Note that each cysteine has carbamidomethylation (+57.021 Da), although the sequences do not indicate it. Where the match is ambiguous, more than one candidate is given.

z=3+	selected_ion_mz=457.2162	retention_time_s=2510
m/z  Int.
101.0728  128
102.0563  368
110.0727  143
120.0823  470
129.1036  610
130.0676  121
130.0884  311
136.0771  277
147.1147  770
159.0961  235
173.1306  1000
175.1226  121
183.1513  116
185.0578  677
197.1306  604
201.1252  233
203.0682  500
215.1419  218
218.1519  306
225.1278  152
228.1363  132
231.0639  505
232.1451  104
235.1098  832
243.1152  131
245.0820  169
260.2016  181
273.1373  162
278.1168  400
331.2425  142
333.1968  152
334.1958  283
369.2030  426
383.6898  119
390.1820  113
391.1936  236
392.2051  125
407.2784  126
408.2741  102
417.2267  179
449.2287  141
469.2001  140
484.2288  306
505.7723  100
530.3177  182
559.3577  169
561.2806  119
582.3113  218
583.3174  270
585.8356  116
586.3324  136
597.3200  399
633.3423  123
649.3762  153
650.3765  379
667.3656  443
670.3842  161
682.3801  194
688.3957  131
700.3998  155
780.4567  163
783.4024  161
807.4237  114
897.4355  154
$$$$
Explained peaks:
y1 175.1226
y2 232.1451
y3 369.2030
y4 484.2288
y5 597.3200
y6 783.4024
y6++ 392.2051
y7 897.4355
y7++ 449.2287
y8++ 505.7723
b2 231.0639
y6-NH3++ 383.6898
y9-H2O++ 561.2806
a2 203.0682
immonium E 102.0563
immonium H 110.0727
immonium W 159.0961
Likeliest peptide: DDELNWLDHGR
Estimated probability: 99%
Mods: none | Molecular formula: C58H84N18O21 | Source protein: Talin-1 (TLN1, Q9Y490) | Taxon: Homo sapiens | Cleavage: one end was not made by the enzyme

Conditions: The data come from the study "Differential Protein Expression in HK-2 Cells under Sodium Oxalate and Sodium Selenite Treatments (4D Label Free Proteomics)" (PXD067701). The sample derives from Homo sapiens. Recorded for this sample: strain: HK-2; material: cells. The sample was digested using trypsin. Instrument used: Q Exactive. Fragmentation used: HCD.